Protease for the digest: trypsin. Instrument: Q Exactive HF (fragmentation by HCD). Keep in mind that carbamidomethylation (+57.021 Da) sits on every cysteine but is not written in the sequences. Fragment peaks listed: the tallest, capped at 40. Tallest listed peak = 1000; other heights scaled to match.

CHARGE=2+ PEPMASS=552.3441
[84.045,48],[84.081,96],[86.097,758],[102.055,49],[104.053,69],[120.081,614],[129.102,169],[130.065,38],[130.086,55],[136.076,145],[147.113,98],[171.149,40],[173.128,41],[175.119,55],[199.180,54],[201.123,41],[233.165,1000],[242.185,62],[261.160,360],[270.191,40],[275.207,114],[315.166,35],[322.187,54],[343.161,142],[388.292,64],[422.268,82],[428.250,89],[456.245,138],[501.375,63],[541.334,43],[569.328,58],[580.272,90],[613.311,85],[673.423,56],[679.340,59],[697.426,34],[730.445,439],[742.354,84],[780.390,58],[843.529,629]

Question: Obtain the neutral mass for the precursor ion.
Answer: 1102.674 Da, calculated as (m/z − 1.00728) × 2.

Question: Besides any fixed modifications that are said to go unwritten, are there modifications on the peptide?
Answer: Negative.

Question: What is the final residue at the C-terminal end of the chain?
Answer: That is lysine (K).

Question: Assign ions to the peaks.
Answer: y1+ +K 147.113 | y2+ +K 275.207 | y3+ +L 388.292 | y4+ +I 501.375 | y6+ +GD 673.423 | y7+ +G 730.445 | y8+ +I 843.529 | y8++ 422.268 | b2+ +FI 261.160 | y1-H2O+ 129.102 | y1-NH3+ 130.086 | a2+ 233.165 | internal-LK 242.185 | internal-IGGD 343.161 | immonium K-NH3 84.081 | immonium L/I 86.097 | immonium F 120.081

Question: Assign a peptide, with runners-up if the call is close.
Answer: FIIGGDILKK
Est. probability: 99%

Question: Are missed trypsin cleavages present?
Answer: Uncut after K9; total 1.

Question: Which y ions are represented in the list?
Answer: y1, y2, y3, y4, y6, y7 and y8.